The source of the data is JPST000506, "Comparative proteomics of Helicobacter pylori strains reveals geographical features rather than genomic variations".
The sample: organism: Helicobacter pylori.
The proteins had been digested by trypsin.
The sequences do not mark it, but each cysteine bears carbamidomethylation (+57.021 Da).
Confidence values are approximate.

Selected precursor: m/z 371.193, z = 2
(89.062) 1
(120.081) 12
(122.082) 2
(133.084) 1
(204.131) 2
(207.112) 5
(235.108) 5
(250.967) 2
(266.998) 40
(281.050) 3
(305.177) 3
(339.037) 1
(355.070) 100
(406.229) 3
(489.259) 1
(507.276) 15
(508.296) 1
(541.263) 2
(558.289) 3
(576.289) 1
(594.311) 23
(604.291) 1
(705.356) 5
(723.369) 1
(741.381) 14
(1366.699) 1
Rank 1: FSTTTGK
How sure: almost certain
Next best: none close
Formula: C32H52N8O12; Theoretical neutral mass: 740.3705 Da; Intensity explained: 34%; Cleavages seen: 5 of 6; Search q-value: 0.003; Neutral mass: 740.371 Da; Residues the ladder does not order: G6-K7
What each peak is:
m/z 594.311: y6
m/z 507.276: y5
m/z 741.381: precursor
m/z 120.081: imm. F
m/z 207.112: a2
m/z 235.108: b2
m/z 406.229: y4
m/z 305.177: y3
m/z 204.131: y2
m/z 489.259: y5-H2O
m/z 576.289: y6-H2O